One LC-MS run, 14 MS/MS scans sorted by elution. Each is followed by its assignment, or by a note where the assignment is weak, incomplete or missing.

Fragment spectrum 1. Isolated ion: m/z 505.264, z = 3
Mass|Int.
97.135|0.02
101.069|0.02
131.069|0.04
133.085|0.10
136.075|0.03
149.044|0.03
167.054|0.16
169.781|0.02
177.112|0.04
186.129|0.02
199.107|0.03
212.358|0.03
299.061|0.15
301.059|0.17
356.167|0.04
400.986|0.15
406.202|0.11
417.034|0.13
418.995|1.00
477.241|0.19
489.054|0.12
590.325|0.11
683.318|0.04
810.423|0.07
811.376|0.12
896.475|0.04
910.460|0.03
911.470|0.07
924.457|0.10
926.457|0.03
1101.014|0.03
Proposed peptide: AFHPTEQILASGSR
Chance of being right: 0.90
Mods: none | Formula: C66H104N20O21 | Cleavages seen: 6 of 13 | Termini: one end was not made by the enzyme | Stretches of unproven order: A1-H3, P4-E6, S11-R14
Assignments: y4 at 406.202, y5 at 477.241, y6 at 590.325, b3 at 356.167, b6 at 683.318, b7 at 811.376, b8 at 924.457, imm. Q at 101.069

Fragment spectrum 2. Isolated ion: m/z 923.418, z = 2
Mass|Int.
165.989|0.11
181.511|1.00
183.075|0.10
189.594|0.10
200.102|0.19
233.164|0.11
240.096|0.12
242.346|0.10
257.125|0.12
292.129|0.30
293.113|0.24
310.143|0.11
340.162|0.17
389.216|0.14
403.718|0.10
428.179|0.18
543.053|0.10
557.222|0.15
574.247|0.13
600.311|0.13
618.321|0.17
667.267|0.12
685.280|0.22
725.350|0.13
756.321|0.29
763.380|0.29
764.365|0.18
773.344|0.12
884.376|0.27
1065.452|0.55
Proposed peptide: FIQQTYPSGGEEQAQY
Chance of being right: 0.90
Mods: none | Formula: C82H116N20O29 | Cleavages seen: 4 of 15 | Termini: one end was not made by the enzyme | Stretches of unproven order: F1-Q3, Q4-T5, P7-A14, Q15-Y16
Assignments: y2 at 310.143, y10 at 1065.452, b3 at 389.216, b5 at 618.321, y2-H2O at 292.129, y2-NH3 at 293.113, b5-H2O at 600.311, b6-H2O at 763.380, b6-NH3 at 764.365, a2 at 233.164, int(PSGGE) at 428.179, int(PSGGEE) at 557.222

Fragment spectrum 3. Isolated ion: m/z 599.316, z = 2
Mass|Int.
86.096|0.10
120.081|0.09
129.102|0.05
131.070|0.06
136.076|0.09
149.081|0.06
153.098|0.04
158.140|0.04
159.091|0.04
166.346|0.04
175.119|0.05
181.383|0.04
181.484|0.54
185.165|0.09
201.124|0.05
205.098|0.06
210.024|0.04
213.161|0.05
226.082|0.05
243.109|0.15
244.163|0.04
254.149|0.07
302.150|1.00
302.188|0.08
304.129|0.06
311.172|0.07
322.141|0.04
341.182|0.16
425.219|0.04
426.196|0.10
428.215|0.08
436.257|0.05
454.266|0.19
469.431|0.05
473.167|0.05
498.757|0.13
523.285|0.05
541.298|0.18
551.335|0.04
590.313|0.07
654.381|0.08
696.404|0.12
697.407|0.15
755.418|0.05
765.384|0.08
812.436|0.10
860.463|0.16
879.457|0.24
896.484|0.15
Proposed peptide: QNISPDKIPW
Chance of being right: 0.80
Assignments: y1 at 205.098, y2 at 302.150, b2 at 243.109, b8 at 896.484, b2-NH3 at 226.082, b4-H2O at 425.219, b4-NH3 at 426.196, b7-H2O at 765.384, b8-NH3 at 879.457, p-H2O++ at 590.313, int(PDK) at 341.182, int(SPDK) at 428.215, int(PDKI) at 454.266, imm. L/I at 86.096, imm. W at 159.091

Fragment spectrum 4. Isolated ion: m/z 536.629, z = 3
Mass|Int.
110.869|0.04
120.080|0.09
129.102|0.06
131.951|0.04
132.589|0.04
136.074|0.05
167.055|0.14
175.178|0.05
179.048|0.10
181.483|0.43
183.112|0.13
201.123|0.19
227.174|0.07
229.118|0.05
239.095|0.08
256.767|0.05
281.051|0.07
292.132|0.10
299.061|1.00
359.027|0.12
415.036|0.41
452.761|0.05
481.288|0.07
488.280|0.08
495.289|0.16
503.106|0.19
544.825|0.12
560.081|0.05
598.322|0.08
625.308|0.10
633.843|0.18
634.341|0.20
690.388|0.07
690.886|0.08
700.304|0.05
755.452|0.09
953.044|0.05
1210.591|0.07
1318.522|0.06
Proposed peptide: EVLAGRPLFPHVLC(cam)
Chance of being right: 0.90
Mods: carbamidomethylation on C14 | Formula: C74H118N20O18S | Cleavages seen: 6 of 13 | Termini: one end was not made by the enzyme | Stretches of unproven order: E1-V2, G5-F9, P10-V12
Assignments: y1 at 179.048, y2 at 292.132, y5 at 625.308, y10++ at 598.322, y11++ at 633.843, y12++ at 690.388, b2 at 229.118, a2 at 201.123, imm. F at 120.080, y11++ M+1 at 634.341, y12++ M+1 at 690.886

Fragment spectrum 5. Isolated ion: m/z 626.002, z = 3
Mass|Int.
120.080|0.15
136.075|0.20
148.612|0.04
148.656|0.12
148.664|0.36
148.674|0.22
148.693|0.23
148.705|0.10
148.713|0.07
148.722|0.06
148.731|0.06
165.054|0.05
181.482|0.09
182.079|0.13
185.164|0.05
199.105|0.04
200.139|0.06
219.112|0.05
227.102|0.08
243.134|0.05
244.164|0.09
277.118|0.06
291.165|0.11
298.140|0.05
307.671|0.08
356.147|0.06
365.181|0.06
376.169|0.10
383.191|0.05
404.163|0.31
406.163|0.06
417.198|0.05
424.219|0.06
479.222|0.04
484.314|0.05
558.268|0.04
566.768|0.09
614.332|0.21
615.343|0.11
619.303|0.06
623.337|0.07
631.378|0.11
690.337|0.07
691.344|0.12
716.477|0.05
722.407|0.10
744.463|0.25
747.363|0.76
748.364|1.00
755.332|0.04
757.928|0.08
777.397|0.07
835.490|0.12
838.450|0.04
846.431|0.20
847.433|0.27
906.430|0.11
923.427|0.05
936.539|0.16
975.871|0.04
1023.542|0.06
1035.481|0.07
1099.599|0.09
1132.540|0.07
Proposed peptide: KLELFLPEEYPMAAPK
Chance of being right: 0.99
Mods: none | Formula: C89H138N18O24S | Cleavages seen: 8 of 15 | Termini: one end was not made by the enzyme | Stretches of unproven order: K1-L4, P11-A14, P15-K16
Assignments: y2 at 244.164, y6 at 614.332, y6++ at 307.671, y7 at 777.397, y8 at 906.430, y9 at 1035.481, y10 at 1132.540, y10++ at 566.768, b4 at 484.314, b5 at 631.378, b6 at 744.463, b9 at 1099.599, y10-NH3++ at 558.268, int(PEE) at 356.147, imm. F at 120.080, imm. Y at 136.075

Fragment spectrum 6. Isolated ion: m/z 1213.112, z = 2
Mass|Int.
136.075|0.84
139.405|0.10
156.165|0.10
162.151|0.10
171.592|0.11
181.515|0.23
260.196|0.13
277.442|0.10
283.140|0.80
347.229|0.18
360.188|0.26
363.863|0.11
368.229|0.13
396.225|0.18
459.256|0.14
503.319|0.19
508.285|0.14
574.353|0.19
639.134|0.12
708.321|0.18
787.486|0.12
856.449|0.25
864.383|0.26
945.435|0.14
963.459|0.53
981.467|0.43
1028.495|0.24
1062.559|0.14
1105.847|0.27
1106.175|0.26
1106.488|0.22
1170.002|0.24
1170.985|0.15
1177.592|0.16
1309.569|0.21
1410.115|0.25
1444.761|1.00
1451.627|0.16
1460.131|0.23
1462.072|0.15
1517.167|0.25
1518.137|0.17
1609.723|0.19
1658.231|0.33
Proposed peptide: VLGEHGDSSVPVWSGMNVAGVSLK
Chance of being right: 0.90
Mods: none | Formula: C106H169N29O34S | Cleavages seen: 8 of 23 | Termini: one end was not made by the enzyme | Stretches of unproven order: V1-D7, S8-V10, P11-V12, S14-V18, G20-V21, L23-K24
Assignments: y2 at 260.196, y3 at 347.229, y5 at 503.319, y6 at 574.353, y11 at 1062.559, y14 at 1444.761, b7 at 708.321, b10 at 981.467, b12 at 1177.592, b9-H2O at 864.383, b10-H2O at 963.459

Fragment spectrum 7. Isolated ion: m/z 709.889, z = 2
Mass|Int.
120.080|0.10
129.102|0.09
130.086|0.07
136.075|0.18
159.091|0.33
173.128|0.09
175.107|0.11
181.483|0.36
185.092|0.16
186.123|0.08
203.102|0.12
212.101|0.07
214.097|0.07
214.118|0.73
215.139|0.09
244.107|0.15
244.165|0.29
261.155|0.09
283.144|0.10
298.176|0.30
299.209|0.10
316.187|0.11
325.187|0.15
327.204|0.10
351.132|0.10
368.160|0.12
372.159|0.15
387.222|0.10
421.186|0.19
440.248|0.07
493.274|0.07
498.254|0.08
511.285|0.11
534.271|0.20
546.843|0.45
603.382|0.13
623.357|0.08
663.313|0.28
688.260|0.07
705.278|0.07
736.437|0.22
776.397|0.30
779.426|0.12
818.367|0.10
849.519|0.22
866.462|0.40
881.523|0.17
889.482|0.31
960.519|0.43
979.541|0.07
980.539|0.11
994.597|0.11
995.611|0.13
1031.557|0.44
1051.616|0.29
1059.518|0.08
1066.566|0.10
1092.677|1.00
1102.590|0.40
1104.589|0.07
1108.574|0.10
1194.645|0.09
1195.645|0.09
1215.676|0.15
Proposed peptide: KVSPNELILGWY
Chance of being right: 0.30
Assignments: y2 at 368.160, y9 at 1104.589, b8 at 881.523, b9 at 994.597, b10 at 1051.616, b3-NH3 at 298.176, imm. Y at 136.075, imm. W at 159.091

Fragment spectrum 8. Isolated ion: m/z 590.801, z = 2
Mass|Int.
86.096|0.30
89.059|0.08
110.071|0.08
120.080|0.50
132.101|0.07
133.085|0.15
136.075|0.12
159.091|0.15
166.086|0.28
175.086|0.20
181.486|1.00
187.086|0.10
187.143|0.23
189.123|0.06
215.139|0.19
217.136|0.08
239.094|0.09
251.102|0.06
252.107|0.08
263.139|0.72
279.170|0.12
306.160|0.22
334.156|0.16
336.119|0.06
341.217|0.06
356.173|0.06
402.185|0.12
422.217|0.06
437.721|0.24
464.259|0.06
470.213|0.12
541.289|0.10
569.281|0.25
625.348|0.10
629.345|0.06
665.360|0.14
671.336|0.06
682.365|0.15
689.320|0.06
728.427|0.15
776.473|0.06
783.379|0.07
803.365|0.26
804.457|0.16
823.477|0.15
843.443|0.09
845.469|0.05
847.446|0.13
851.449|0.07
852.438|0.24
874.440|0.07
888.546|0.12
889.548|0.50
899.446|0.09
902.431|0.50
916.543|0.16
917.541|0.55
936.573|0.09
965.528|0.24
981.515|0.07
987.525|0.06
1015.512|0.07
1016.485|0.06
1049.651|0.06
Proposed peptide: FWFAHNVLF
Chance of being right: 0.99
Mods: none | Formula: C62H77N13O11 | Cleavages seen: 6 of 8 | Termini: one end was not made by the enzyme | Stretches of unproven order: F1-W2, F3-A4
Assignments: y1 at 166.086, y2 at 279.170, y5 at 629.345, y7 at 847.446, b2 at 334.156, b5 at 689.320, b6 at 803.365, b6++ at 402.185, b7 at 902.431, b8 at 1015.512, a2 at 306.160, a7 at 874.440, a8 at 987.525, int(FAH) at 356.173, int(AHNV) at 422.217, int(HNVL) at 464.259, int(FAHN) at 470.213, imm. L/I at 86.096, imm. H at 110.071, imm. F at 120.080, imm. W at 159.091

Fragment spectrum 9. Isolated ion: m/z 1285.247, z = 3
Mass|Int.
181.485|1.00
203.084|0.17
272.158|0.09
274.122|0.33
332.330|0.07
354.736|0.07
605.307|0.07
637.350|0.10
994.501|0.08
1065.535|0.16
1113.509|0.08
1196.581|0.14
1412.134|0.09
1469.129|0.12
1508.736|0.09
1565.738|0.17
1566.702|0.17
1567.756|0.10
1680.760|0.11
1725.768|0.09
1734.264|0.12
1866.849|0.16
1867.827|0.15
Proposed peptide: MAAISESNINLCGSHCGVSIGEDGPSQMALEDLAMFR
Chance of being right: 0.90
Mods: none | Formula: C159H257N45O56S5 | Cleavages seen: 13 of 36 | Stretches of unproven order: M1-A2, S5-I9, L11-I20, G21-E22, P25-Q27, L30-D32, L33-R37
Assignments: y5 at 637.350, y8 at 994.501, y9 at 1065.535, y10 at 1196.581, y13 at 1508.736, y14 at 1565.738, y15 at 1680.760, y17 at 1866.849, y27++ at 1412.134, y28++ at 1469.129, y33++ at 1734.264, b2 at 203.084, b3 at 274.122, y33-NH3++ at 1725.768, int(AIS) at 272.158

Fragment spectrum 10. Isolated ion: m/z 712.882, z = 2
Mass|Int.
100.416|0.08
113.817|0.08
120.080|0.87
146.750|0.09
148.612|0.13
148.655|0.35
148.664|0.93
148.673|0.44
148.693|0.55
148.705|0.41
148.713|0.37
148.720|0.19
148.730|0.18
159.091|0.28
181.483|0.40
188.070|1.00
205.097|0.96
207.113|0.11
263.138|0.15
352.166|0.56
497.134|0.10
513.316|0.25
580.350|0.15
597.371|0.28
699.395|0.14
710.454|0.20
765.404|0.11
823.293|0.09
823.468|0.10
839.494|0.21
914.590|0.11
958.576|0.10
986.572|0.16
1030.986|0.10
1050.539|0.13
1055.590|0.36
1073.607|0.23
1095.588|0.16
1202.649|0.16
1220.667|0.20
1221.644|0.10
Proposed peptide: KNQLLLEFSFW
Chance of being right: 0.99
Mods: none | Formula: C70H101N15O17 | Cleavages seen: 6 of 10 | Termini: one end was not made by the enzyme | Stretches of unproven order: K1-L5
Assignments: y1 at 205.097, y2 at 352.166, b5 at 597.371, b6 at 710.454, b7 at 839.494, b8 at 986.572, b9 at 1073.607, b10 at 1220.667, b5-NH3 at 580.350, b9-H2O at 1055.590, b10-H2O at 1202.649, a8 at 958.576, imm. F at 120.080, imm. W at 159.091

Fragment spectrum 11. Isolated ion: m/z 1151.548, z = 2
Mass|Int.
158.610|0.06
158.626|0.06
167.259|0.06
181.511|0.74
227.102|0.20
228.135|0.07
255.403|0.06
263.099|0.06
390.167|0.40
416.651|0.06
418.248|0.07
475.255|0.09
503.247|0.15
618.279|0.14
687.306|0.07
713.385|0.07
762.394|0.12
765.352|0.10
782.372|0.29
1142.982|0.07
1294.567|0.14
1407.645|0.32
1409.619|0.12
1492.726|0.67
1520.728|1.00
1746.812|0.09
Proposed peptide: RVFIMDNC(cam)EELIPEYLNF
Chance of being right: 0.90
Mods: carbamidomethylation on C8 | Formula: C104H156N24O31S2 | Cleavages seen: 5 of 17 | Termini: one end was not made by the enzyme | Stretches of unproven order: R1-D6, N7-E10, P13-E14, Y15-F18
Assignments: y6 at 782.372, b6 at 762.394, b10 at 1294.567, b11 at 1407.645, b12 at 1520.728, b14 at 1746.812, y2-NH3 at 263.099, y6-NH3 at 765.352, y11-NH3 at 1409.619, a12 at 1492.726, int(PE) at 227.102, int(LN) at 228.135, int(PEY) at 390.167, int(IPEY) at 503.247

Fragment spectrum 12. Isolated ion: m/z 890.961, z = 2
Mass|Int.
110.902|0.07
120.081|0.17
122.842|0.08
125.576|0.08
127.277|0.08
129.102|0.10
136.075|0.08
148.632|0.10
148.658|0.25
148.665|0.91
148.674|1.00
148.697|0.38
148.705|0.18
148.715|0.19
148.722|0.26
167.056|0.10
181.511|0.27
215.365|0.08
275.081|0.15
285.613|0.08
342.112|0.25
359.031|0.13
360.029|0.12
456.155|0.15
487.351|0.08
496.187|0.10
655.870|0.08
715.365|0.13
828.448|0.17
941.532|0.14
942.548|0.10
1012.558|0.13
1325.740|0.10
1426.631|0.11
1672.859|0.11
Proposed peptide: DKELTGALIASLINC(cam)Y
Chance of being right: 0.90
Mods: carbamidomethylation on C15 | Formula: C78H129N19O26S | Cleavages seen: 5 of 15 | Termini: one end was not made by the enzyme | Stretches of unproven order: D1-A7, A10-I13, C15-Y16
Assignments: y2 at 342.112, y3 at 456.155, b7 at 715.365, b8 at 828.448, b9 at 941.532, imm. Y at 136.075

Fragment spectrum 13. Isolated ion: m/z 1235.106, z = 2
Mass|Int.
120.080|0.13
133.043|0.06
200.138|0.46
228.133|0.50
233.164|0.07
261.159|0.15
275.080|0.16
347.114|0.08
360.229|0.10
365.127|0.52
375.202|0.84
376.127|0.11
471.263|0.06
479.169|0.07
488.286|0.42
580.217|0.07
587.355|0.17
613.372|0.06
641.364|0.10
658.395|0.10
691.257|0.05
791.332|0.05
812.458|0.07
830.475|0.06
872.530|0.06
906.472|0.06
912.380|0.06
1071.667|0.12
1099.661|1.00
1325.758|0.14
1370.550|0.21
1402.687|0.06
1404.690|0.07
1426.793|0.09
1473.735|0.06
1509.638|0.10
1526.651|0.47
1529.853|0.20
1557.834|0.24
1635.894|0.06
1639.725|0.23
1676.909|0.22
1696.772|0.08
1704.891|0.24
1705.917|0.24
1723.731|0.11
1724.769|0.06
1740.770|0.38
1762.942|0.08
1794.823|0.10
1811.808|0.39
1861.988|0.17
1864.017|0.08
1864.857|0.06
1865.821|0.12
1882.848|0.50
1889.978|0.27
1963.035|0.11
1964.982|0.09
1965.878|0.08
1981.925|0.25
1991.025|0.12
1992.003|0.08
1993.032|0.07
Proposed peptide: NIFLVAATLRPETMFGQTNC(cam)W
Chance of being right: 0.99
Mods: carbamidomethylation on C20 | Formula: C111H169N29O31S2 | Cleavages seen: 16 of 20 | Termini: one end was not made by the enzyme | Stretches of unproven order: N1-I2, P11-E12, G16-Q17, C20-W21
Assignments: y2 at 365.127, y3 at 479.169, y4 at 580.217, y11 at 1370.550, y12 at 1526.651, y13 at 1639.725, y14 at 1740.770, y15 at 1811.808, y16 at 1882.848, y17 at 1981.925, b2 at 228.133, b3 at 375.202, b4 at 488.286, b5 at 587.355, b6 at 658.395, b8 at 830.475, b10 at 1099.661, b12 at 1325.758, b13 at 1426.793, b14 at 1557.834, b15 at 1704.891, b17 at 1889.978, b18 at 1991.025, y2-H2O at 347.114, y5-NH3 at 691.257, y12-NH3 at 1509.638, y14-NH3 at 1723.731, y16-H2O at 1864.857, y16-NH3 at 1865.821, b4-NH3 at 471.263, b6-NH3 at 641.364, b8-H2O at 812.458, a2 at 200.138, a10 at 1071.667, a14 at 1529.853, a15 at 1676.909, a17 at 1861.988, a18 at 1963.035, int(IF-CO) at 233.164, int(IF) at 261.159, int(NC(cam)) at 275.080, int(FLV) at 360.229, int(TNC(cam)) at 376.127, imm. F at 120.080, imm. C(cam) at 133.043

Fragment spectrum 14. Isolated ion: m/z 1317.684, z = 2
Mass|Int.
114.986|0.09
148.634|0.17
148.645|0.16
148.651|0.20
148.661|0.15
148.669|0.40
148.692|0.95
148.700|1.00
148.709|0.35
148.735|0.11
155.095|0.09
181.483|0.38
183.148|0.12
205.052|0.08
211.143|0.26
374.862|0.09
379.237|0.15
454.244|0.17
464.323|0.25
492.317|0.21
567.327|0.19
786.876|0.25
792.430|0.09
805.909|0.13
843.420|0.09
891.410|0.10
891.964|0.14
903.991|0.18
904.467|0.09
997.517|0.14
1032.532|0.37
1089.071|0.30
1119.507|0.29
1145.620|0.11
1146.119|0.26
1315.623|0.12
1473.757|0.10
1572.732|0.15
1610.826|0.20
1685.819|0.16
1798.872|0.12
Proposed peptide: LPAPLPGLQDGEVEGHPVWALIYY
Chance of being right: 0.80
Assignments: b2 at 211.143, b4 at 379.237, b5 at 492.317, b15 at 1473.757, b16 at 1610.826, b16++ at 805.909, b20++ at 1032.532, b21++ at 1089.071, b22++ at 1145.620, a2 at 183.148, a5 at 464.323, int(PVWA) at 454.244, int(PVWAL) at 567.327, b22++ M+1 at 1146.119

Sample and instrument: Biological source: Homo sapiens. The study asks which post-translational modifications leucyl-tRNA synthetase (LARS) acquires when cells are stimulated with amino acids, linked to its lysosomal, mTORC1-activating role. FLAG-tagged LARS expressed in HEK293T cells was affinity-purified after 24 h amino acid starvation or after 1 h amino acid restimulation, and the LARS gel band was analysed for phosphorylation. Sample conditions: strain: HEK293T; material: cells; genotype: overexpression of FLAG-tagged LARS; extract: anti-FLAG affinity purification, in-gel digest of LARS band. Digested with trypsin. Analysis was carried out on Orbitrap Eclipse.